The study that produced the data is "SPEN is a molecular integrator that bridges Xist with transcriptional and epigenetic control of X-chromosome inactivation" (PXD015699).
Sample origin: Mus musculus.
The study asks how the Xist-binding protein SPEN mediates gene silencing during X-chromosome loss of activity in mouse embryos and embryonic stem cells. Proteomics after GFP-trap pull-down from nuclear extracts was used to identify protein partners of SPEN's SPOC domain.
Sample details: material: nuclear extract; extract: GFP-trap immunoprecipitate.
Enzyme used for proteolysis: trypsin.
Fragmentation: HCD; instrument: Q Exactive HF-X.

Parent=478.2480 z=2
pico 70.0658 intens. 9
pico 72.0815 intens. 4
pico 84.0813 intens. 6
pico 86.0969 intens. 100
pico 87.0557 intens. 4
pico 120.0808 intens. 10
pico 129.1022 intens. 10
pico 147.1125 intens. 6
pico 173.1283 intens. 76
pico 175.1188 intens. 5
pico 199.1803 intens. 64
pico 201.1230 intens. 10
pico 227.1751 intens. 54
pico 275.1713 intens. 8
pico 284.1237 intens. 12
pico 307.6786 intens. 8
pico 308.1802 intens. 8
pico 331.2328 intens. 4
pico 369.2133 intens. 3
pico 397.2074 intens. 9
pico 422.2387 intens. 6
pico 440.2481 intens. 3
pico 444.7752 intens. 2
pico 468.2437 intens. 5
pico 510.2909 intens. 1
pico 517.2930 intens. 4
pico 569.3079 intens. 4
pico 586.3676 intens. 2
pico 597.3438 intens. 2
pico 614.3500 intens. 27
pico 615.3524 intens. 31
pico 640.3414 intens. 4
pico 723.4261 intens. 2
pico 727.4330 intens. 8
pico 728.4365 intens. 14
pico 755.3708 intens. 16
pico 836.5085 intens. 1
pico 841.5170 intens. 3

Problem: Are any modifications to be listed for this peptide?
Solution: Negative.

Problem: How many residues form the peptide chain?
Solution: It has 9 residues.

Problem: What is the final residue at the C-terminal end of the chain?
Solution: Lysine, i.e. K.

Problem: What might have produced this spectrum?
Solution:
- SIDAFFGAK: very high, 99%

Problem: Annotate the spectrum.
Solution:
147.1125 → y1+
275.1713 → y3+
422.2387 → y4+
569.3079 → y5+
640.3414 → y6+
755.3708 → y7+
201.1230 → b2+
129.1022 → y1-H2O+
173.1283 → a2+
84.0813 → imm. K-NH3
86.0969 → imm. L/I
120.0808 → imm. F

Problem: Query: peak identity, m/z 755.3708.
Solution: Peak at m/z 755.3708, assigned y7+: the last 7 residues (DAFFGAK), charge 1+.